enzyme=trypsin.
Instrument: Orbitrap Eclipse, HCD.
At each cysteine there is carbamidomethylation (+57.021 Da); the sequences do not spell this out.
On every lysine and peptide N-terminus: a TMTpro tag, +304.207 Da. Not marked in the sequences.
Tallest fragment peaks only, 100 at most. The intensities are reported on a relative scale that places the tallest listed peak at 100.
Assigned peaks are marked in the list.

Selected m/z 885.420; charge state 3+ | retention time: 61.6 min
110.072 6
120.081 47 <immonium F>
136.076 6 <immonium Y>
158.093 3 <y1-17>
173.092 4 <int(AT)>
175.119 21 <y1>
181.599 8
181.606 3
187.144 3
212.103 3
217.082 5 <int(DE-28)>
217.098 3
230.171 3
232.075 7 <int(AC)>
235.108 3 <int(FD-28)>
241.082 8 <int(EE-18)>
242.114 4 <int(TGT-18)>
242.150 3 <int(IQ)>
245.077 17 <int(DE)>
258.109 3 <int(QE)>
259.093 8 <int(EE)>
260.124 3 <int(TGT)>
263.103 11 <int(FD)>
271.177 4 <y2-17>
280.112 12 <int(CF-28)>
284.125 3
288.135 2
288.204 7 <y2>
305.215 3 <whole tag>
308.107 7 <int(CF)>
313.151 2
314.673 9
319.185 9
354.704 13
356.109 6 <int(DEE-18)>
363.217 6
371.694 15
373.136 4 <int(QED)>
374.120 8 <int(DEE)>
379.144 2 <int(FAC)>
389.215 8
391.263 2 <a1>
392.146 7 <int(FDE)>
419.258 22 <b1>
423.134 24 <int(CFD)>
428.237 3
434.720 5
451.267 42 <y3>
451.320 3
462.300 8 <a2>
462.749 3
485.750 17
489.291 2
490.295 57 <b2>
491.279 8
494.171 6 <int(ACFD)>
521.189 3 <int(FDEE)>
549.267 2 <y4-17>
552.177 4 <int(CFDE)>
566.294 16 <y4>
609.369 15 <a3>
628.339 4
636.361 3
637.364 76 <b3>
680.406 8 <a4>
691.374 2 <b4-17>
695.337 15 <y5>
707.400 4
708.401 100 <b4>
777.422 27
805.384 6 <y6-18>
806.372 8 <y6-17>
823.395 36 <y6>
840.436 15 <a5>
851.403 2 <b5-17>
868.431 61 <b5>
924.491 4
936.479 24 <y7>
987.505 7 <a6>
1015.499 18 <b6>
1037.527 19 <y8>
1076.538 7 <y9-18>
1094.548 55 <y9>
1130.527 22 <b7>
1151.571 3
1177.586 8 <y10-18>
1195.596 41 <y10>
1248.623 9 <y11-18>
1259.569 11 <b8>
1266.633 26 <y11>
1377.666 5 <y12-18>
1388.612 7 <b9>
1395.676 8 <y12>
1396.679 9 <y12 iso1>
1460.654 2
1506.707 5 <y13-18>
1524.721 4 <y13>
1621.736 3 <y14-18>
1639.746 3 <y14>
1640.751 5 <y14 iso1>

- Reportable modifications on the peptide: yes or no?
  No, there is none to report.

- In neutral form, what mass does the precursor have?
  Computed: 2653.238 Da. Method: (m/z − 1.00728) × 3.

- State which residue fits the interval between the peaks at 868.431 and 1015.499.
  Gap: 147.068 | Match: phenylalanine (F) | Residue mass: 147.068

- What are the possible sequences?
  NAFACFDEEATGTIQEDYLR
Confidence: firm, 99%

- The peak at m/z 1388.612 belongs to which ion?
  The peak at m/z 1388.612 is assigned to b9, which represents the first 9 residues (NAFACFDEE), charge 1+.

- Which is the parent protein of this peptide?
  Myosin regulatory light chain 12B (Myl12b, Q3THE2), residues 105 to 124.

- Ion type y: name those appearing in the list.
  y1, y2, y3, y4, y5, y6, y7, y8, y9, y10, y11, y12, y13 and y14.